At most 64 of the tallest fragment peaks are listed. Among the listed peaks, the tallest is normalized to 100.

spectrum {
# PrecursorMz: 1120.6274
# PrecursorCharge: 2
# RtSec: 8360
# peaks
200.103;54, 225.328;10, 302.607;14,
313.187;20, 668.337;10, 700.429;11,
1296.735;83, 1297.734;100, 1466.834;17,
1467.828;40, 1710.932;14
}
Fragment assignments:
ion	m/z
b2	200.103
b3	313.187
int(PWALEA)	668.337
y6	700.429
y11	1296.735
y11 iso1	1297.734
y13	1466.834
Putative peptide: AQLFASGVGLPWALEAQQLLK
Conf.: 0.90
Formula: C105H166N26O28; Monoisotopic mass: 2239.2365 Da; Error: +1.7 ppm; Matched intensity: 79%

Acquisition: The specimen is from Microbacterium sp. Proteins separated briefly by SDS-PAGE, excised as polyacrylamide bands, trypsin-digested; peptides analysed by nanoLC-MS/MS on a Q Exactive HF with a 180-min gradient. Sample conditions: strain: Viu2A. Peptides were produced with trypsin as the protease. Data acquired on Q Exactive HF.